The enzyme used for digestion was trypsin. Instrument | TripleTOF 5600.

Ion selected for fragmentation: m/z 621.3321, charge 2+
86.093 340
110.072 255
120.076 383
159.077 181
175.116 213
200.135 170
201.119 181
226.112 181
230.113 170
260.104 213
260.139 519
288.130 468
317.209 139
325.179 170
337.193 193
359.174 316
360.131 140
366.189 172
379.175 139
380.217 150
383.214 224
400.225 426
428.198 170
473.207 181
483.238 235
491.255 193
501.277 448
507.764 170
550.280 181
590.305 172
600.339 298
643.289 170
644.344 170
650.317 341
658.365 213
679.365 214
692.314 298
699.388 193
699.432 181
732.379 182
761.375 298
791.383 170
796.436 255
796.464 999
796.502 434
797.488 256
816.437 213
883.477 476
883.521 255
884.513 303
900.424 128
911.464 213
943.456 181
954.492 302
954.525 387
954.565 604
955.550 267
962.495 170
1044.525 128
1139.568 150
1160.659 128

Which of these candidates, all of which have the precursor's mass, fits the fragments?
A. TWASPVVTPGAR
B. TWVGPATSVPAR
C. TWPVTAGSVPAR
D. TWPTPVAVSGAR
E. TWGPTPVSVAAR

Answer: A

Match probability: 99%
Peaks accounted for:
  175.116 y1
  260.139 a2
  288.130 b2
  359.174 b3
  400.225 y4
  428.198 b4-H2O
  501.277 y5
  600.339 y6
  796.464 y8
  883.477 y9
  954.525 y10